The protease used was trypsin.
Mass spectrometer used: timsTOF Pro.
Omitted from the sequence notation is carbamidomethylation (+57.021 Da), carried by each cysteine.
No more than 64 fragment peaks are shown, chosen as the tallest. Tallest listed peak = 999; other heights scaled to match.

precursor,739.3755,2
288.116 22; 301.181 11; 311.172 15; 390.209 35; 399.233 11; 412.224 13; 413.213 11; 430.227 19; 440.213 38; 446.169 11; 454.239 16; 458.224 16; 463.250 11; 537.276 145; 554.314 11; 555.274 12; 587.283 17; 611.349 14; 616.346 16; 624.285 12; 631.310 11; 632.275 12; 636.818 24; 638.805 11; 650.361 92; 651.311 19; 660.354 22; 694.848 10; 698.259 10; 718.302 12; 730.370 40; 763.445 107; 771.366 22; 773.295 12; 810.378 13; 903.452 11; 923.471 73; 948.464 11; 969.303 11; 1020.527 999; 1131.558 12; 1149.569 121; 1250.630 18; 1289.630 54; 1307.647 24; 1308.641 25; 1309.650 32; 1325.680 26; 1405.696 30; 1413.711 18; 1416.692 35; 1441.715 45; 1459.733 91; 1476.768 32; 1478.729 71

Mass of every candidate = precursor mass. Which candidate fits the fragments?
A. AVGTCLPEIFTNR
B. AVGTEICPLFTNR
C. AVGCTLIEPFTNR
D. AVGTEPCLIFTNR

AVGTEPCLIFTNR, labeled D. Per candidate, the matched b and y ions number 6 for A, 8 for B, 4 for C and 10 for D.

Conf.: 99%
Interpreted peaks: int. GTE (288.116), b4-H2O+ (311.172), y3+ (390.209), a5+ (430.227), b5-H2O+ (440.213), b5+ (458.224), y4+ (537.276), b6+ (555.274), y5+ (650.361), y12-H2O++ (694.848), precursor-H2O++ (730.370), y6+ (763.445), b8-H2O+ (810.378), y7+ (923.471), y8+ (1020.527), y9-H2O+ (1131.558), y9+ (1149.569), y11-H2O+ (1289.630), y11+ (1307.647), y11+ isotope (1308.641), y11+ 2nd isotope (1309.650)